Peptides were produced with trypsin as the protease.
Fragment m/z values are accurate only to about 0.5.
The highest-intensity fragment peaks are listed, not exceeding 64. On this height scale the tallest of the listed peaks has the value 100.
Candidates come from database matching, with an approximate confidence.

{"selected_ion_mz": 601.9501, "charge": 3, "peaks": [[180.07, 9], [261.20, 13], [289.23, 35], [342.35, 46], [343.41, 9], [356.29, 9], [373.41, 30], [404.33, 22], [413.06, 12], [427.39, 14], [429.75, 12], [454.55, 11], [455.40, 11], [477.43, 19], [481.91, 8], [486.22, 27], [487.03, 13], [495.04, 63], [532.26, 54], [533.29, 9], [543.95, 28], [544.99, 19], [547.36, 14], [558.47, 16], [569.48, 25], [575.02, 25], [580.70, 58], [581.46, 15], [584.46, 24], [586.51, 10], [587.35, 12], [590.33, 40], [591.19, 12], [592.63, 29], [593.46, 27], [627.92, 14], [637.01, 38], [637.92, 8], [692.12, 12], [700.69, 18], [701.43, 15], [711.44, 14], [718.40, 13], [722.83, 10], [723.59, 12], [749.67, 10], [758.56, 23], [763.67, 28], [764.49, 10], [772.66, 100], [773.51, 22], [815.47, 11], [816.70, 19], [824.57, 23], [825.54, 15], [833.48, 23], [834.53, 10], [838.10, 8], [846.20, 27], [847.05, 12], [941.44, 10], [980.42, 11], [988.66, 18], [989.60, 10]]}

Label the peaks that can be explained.
y2	289.23
y3	404.33
y4	532.26
y6	718.40
y7	833.48
y8	980.42
y9²⁺	547.36
y12²⁺	722.83
y13²⁺	772.66
y14²⁺	846.20
b2	261.20
b6	711.44
b6²⁺	356.29
b7	824.57
b7²⁺	413.06
b9²⁺	543.95
b11²⁺	637.01
b13²⁺	758.56
b14²⁺	815.47
b3-H2O	342.35
b11-H2O²⁺	627.92
y4 iso1	533.29
b7 iso1	825.54
y7 iso1	834.53

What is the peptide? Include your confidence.
IM(ox)VTHLLM(ox)DDAQDNR
Estimated confidence: 99%

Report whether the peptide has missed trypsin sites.
No missed sites.

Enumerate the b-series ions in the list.
b2, b6, b7, b9, b11, b13 and b14.

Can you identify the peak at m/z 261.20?
That's b2 at m/z 261.20, in other words the first 2 residues (IM), charge 1+.